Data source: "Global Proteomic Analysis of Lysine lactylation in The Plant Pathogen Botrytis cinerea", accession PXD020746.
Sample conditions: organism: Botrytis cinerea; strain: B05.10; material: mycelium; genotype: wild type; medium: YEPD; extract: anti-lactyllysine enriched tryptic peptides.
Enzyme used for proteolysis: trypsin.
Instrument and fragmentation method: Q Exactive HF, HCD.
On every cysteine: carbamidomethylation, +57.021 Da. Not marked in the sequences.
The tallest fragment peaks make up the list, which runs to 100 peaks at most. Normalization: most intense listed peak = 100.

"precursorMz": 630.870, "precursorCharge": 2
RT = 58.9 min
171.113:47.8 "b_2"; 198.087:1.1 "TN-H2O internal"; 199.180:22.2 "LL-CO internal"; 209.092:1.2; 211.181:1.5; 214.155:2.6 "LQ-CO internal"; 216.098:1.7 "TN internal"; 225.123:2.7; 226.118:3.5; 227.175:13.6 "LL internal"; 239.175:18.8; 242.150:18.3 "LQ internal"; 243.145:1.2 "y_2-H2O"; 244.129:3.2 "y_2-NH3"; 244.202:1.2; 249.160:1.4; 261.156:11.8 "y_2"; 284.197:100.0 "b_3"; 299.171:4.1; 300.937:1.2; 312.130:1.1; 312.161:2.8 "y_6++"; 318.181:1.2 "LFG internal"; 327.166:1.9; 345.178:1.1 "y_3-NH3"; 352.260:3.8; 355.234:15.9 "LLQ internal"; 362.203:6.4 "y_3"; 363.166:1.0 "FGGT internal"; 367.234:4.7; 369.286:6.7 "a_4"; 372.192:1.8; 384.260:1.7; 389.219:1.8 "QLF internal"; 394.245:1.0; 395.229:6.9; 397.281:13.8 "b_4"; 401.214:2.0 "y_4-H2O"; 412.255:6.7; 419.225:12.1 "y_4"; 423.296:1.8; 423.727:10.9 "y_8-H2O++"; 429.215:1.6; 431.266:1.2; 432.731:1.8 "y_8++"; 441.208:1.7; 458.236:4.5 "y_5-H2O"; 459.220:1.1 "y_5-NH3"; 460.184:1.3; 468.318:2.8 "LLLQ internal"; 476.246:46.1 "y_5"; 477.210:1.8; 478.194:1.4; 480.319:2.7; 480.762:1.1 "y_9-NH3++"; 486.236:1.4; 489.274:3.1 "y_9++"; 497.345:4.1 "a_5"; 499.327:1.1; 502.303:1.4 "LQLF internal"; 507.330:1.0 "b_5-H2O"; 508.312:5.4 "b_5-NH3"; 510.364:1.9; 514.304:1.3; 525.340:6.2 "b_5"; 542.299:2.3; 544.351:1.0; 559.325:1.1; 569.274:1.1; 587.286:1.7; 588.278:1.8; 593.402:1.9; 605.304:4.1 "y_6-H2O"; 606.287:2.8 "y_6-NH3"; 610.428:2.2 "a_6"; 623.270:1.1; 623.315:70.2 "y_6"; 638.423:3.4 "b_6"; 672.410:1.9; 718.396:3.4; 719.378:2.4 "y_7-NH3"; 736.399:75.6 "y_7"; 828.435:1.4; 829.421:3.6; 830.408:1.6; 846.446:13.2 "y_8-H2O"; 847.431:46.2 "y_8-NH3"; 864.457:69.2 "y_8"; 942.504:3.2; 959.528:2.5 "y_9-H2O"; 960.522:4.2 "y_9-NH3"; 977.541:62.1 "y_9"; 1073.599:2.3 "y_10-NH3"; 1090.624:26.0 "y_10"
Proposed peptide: GLLLQLFGGTNK
Confidence in the match: 0.50
Alternative assignments: GILLQLFGGTNK (0.50)
Mass alone cannot separate the I and L versions.
Precursor neutral mass: 1259.725 Da